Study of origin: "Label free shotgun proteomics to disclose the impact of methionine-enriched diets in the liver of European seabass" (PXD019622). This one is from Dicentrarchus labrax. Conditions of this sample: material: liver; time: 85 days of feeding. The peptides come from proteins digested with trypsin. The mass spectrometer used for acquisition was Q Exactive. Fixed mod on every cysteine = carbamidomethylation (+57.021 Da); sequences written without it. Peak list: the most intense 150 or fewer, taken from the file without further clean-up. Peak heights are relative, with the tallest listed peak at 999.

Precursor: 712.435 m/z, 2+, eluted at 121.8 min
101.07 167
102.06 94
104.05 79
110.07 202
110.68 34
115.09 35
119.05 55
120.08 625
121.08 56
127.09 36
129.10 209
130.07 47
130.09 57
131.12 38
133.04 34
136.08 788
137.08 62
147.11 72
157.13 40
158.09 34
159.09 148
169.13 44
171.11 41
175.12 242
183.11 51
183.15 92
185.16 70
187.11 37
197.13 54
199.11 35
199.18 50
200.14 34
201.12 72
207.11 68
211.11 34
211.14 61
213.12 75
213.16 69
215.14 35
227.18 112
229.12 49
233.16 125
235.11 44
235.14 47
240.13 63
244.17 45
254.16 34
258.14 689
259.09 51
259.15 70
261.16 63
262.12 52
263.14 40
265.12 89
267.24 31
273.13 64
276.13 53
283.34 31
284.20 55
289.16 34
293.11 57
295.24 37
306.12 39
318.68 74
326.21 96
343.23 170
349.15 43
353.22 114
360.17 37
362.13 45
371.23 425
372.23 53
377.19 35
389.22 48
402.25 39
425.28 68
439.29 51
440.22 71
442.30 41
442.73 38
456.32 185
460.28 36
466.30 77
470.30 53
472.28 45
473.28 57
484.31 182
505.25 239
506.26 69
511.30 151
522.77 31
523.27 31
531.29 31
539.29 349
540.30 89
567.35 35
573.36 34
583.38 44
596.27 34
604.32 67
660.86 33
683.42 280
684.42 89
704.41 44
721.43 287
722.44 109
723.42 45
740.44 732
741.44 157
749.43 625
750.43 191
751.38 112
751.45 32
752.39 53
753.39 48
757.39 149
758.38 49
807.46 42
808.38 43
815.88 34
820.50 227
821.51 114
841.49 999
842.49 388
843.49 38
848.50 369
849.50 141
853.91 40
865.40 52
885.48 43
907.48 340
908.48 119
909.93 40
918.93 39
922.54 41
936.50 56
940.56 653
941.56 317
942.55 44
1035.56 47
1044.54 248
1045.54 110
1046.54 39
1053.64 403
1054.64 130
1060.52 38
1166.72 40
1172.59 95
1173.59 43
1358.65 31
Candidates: {"SGLLLVTGPLALNR": "99%"}
Modified residues: none; Monoisotopic mass: 1422.8558 Da; Explained intensity: 39%; Bonds covered: 10 of 13; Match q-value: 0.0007; Protein: Large ribosomal subunit protein eL6 (A0A8C4E4Z1); Residues: 132-145; Observed mass: 1422.855 Da; Peptide ends: one end was not made by the enzyme; Order not fixed by the main ion series: S1-L3, P9-L10
Labelled peaks: {"841.49": "y8", "740.44": "y7", "258.14": "b3", "940.56": "y9", "371.23": "b4", "1053.64": "y10", "842.49": "y8 isotope", "941.56": "y9 isotope", "683.42": "y6", "175.12": "y1", "456.32": "a5", "484.31": "b5", "343.23": "a4", "741.44": "y7 isotope", "1054.64": "y10 isotope", "353.22": "b4-18", "684.42": "y6 isotope", "466.30": "b5-18", "259.15": "b3 isotope", "240.13": "b3-18", "473.28": "y4", "284.20": "int GLL", "372.23": "b4 isotope", "723.42": "y7-17", "583.38": "b6", "922.54": "y9-18", "1166.72": "y11", "402.25": "y3", "843.49": "y8 2nd isotope", "158.09": "y1-17", "289.16": "y2"}